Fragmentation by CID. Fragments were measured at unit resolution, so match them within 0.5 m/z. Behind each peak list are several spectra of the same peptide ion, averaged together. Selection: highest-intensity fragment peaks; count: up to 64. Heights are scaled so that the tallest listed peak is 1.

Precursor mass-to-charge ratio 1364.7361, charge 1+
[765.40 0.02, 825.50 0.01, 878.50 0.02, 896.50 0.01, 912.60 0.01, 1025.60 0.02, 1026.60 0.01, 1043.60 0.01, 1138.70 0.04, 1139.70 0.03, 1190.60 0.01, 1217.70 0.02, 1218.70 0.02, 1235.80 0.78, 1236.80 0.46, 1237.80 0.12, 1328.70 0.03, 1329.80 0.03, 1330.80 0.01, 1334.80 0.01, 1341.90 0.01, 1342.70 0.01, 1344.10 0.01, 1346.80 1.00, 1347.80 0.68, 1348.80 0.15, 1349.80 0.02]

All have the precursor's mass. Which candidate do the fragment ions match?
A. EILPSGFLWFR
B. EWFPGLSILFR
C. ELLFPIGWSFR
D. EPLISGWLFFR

Answer: D
How many b and y ions match? 5 for A, 3 for B, 4 for C and 8 for D.

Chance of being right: 99%
Annotation:
- 1138.70: y9
- 1139.70: y9 iso1
- 1235.80: y10
- 1236.80: y10 iso1
- 1346.80: precursor-H2O